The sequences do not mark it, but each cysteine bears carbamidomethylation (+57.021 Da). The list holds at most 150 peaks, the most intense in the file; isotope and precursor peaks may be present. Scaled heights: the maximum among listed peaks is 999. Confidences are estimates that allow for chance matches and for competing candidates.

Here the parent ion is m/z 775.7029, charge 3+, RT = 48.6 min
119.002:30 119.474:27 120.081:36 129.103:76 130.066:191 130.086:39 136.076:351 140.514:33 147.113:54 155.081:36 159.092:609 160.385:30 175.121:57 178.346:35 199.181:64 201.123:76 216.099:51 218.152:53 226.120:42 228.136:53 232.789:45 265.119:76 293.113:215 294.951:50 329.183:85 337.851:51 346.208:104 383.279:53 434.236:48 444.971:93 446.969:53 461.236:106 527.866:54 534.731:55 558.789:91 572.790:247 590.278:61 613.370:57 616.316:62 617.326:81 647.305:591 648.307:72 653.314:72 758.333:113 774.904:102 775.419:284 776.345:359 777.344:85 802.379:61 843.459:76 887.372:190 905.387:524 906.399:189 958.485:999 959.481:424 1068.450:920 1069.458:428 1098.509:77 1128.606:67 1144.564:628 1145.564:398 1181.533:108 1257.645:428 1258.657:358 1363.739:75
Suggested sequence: RLLTETEDWLYEEGEDQAK
Posterior probability: 99%
Modified residues: none; Formula: C101H153N25O38; Error: +2.6 ppm; Cleavages seen: 13 of 18; Protein: Heat shock protein 105 kDa (HSPH1, Q92598); Observed mass: 2324.087 Da; Order not fixed by the main ion series: R1-L3, T4-E5, T6-E7
Interpreted peaks: 147.113 is y1; 218.152 is y2; 346.208 is y3; 461.236 is y4; 590.278 is y5; 647.305 is y6; 905.387 is y8; 1068.450 is y9; 534.731 is y9^2; 1181.533 is y10; 383.279 is b3; 613.370 is b5; 843.459 is b7; 958.485 is b8; 1144.564 is b9; 572.790 is b9^2; 1257.645 is b10; 129.103 is y1-H2O; 130.086 is y1-NH3; 201.123 is y2-NH3; 329.183 is y3-NH3; 758.333 is y7-H2O; 887.372 is y8-H2O; 265.119 is int YE-CO; 293.113 is int YE; 136.076 is Y immonium; 159.092 is W immonium; 648.307 is y6 M+1; 959.481 is b8 M+1; 1069.458 is y9 M+1; 1145.564 is b9 M+1; 1258.657 is b10 M+1

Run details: Sampled organism(s): Homo sapiens. Spectra were acquired by HCD fragmentation.